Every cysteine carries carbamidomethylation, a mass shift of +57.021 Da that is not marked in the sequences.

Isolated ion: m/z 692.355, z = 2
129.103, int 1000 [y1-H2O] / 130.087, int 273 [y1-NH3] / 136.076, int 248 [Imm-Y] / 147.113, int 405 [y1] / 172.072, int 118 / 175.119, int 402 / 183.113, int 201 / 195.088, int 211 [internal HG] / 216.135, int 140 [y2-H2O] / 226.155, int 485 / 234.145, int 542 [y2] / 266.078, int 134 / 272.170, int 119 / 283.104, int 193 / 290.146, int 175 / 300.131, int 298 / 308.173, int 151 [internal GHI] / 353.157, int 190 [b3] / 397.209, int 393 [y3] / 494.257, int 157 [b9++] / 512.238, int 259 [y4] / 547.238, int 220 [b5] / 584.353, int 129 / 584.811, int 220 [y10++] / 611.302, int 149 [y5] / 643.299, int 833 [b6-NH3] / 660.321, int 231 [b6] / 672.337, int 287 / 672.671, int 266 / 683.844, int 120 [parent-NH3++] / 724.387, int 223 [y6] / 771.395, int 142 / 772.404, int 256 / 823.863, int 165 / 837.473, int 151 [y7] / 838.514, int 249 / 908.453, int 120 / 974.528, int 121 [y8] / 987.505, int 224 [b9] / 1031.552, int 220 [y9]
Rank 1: TNHGHILVDYSK (prob. 0.99)
Chemical formula: C61H94N18O19 | Monoisotopic mass: 1382.6943 Da | Bond coverage: 10 of 11 | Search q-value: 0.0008 | Species: Homo sapiens | Observed mass: 1382.695 Da

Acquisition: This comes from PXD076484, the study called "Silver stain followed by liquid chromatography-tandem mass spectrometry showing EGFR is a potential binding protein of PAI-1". Sample organism: Homo sapiens. Experimental condition: strain: Panc-1; material: pancreatic ductal adenocarcinoma cells; treatment: pull-down with bait Flag-PAI-1; extract: anti-Flag immunoprecipitate. Protein cleavage by trypsin. The instrument was Q Exactive Plus, and the fragmentation method was HCD.